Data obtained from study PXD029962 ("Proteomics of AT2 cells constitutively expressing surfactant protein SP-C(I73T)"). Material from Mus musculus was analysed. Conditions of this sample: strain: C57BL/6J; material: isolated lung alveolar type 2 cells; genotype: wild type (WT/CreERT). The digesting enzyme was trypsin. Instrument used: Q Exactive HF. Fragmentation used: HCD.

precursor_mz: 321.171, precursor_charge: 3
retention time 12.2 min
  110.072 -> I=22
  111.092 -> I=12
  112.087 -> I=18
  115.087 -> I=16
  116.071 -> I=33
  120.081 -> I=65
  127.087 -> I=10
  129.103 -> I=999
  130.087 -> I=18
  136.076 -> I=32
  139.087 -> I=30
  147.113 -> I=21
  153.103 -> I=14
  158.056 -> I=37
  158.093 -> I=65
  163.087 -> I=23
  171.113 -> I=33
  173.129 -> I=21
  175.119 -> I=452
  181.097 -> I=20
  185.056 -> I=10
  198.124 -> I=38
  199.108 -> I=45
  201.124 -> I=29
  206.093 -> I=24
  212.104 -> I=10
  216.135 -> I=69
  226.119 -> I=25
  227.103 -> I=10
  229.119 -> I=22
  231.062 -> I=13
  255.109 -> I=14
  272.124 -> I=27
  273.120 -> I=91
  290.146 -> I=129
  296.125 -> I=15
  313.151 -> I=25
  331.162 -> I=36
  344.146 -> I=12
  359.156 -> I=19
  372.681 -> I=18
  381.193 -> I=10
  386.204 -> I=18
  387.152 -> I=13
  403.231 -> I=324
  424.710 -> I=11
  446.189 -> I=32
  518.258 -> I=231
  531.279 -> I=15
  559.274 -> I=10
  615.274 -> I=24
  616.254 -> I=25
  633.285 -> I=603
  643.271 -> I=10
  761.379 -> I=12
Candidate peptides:
  LSKDDIDR, firm
Monoisotopic mass: 960.4876 Da
Intensity explained: 60%
Backbone bonds with an ion: 7 of 7
Observed mass: 960.491 Da
Fragment annotation:
y1 175.119
y2 290.146
y3 403.231
y4 518.258
y5 633.285
y6 761.379
y6(2+) 381.193
y7(2+) 424.710
b2 201.124
b5 559.274
y1-NH3 158.093
y2-NH3 273.120
y3-NH3 386.204
y5-H2O 615.274
y5-NH3 616.254
y6-NH3(2+) 372.681
a2 173.129
a5 531.279
internal-SK-H2O 198.124
internal-SK 216.135
internal-DI 229.119
internal-DD 231.062
internal-SKD-H2O 313.151
internal-SKD 331.162
internal-DDI 344.146
internal-KDD 359.156
internal-SKDD 446.189
immonium R-NH3 112.087